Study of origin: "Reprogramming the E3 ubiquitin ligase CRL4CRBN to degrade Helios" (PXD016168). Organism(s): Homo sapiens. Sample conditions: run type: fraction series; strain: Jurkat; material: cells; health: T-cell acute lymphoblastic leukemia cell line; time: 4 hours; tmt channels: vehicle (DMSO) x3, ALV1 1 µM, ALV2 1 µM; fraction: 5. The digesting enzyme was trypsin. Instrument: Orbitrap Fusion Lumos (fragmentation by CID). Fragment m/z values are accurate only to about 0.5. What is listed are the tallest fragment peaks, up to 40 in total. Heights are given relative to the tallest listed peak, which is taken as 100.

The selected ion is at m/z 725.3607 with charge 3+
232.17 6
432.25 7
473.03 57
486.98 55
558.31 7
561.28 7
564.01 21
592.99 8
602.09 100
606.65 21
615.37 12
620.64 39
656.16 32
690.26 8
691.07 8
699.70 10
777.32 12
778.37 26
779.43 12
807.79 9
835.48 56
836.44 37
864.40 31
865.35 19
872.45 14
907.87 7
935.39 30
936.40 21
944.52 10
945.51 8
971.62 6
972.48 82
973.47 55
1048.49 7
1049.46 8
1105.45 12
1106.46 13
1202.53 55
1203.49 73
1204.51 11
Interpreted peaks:
y2: 232.17
y4: 432.25
b8(2+): 486.98
b4: 558.31
y5: 561.28
b10(2+): 564.01
y12-H2O(2+): 592.99
y12(2+): 602.09
b5: 615.37
b11(2+): 620.64
b12(2+): 656.16
y6: 690.26
b13(2+): 699.70
y7: 777.32
b6: 778.37
b6+i: 779.43
b15(2+): 807.79
b7: 835.48
b7+i: 836.44
y8: 864.40
b17(2+): 907.87
y9: 935.39
y9+i: 936.40
y19(2+) or a8: 944.52
b8: 972.48
b8+i: 973.47
y10: 1048.49
y11: 1105.45
y12: 1202.53
Candidates, best first:
1) (tmt)-GTGLGYGHPGLASSEEAEGR: near certain
Monoisotopic mass: 2173.0603 Da; Bond coverage: 15 of 19; Protein: RNA-binding protein 6 (RBM6, P78332); Species: Homo sapiens; Observed mass: 2173.060 Da; Order taken from the database: G1-L4, G19-R20